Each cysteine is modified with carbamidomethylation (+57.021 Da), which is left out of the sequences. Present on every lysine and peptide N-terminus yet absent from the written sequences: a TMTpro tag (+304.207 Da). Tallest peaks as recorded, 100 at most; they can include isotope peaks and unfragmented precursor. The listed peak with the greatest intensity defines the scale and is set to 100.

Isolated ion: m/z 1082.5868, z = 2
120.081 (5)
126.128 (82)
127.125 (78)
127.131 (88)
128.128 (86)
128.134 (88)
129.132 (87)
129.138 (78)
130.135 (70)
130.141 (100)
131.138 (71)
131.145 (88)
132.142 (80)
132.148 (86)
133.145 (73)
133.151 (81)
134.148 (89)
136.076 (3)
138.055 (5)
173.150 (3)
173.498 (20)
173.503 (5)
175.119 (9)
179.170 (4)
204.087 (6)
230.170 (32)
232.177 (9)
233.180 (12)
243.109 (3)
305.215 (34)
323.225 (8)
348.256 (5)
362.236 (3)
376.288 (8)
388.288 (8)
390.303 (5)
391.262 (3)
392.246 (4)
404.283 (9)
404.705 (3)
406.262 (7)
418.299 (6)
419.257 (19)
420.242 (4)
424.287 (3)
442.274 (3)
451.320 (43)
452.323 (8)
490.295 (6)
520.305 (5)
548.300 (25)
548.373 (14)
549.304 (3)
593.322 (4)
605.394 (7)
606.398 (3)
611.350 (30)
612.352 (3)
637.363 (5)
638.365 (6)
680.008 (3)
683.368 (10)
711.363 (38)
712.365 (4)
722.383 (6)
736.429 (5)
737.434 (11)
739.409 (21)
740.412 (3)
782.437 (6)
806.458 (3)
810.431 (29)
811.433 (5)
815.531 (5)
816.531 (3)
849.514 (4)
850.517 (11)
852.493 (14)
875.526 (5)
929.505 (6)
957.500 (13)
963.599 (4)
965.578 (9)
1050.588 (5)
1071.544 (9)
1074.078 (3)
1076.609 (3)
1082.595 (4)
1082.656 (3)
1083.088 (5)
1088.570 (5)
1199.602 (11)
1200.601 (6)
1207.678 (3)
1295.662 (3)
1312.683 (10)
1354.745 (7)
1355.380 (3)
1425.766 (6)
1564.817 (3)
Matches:
- NEYVFNQLLQCK, very strong
PTMs: only the fixed ones
Chemical formula: C85[13C]14H156N20[15N]4O27S
Monoisotopic mass: 2163.1644 Da
Mass error: -2.5 ppm
Bond coverage: 11 of 11
Neutral mass: 2163.159 Da
Residues the ladder does not order: none
Peak assignments: F immonium (120.081) | reporter (126.128) | reporter (127.125) | reporter (127.131) | reporter (128.128) | reporter (128.134) | reporter (129.132) | reporter (129.138) | reporter (130.135) | reporter (130.141) | reporter (131.138) | reporter (131.145) | reporter (132.142) | reporter (132.148) | reporter (133.145) | reporter (133.151) | reporter (134.148) | Y immonium (136.076) | NQ internal (243.109) | tag ion (305.215) | a1 (391.262) | b1 (419.257) | y1 (451.320) | y1 isotope (452.323) | a2 (520.305) | b2 (548.300) | b2 isotope (549.304) | y2 (611.350) | y2 isotope (612.352) | a3 (683.368) | b3 (711.363) | b3 isotope (712.365) | y3-NH3 (722.383) | y3 (739.409) | y3 isotope (740.412) | a4 (782.437) | b4 (810.431) | b4 isotope (811.433) | y4 (852.493) | a5 (929.505) | b5 (957.500) | y5 (965.578) | b6 (1071.544) | prec-NH3^2+ (1074.078) | y6-NH3 (1076.609) | prec^2+ (1082.595) | prec^2+ isotope (1083.088) | b7 (1199.602) | b7 isotope (1200.601) | y7 (1207.678) | b8-NH3 (1295.662) | b8 (1312.683) | y8 (1354.745) | b9 (1425.766)

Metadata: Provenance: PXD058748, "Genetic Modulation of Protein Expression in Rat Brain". Species sampled: Rattus norvegicus. Conditions of this sample: material: whole brain. The enzyme used for digestion was trypsin. Spectra from Orbitrap Fusion, fragmentation method HCD.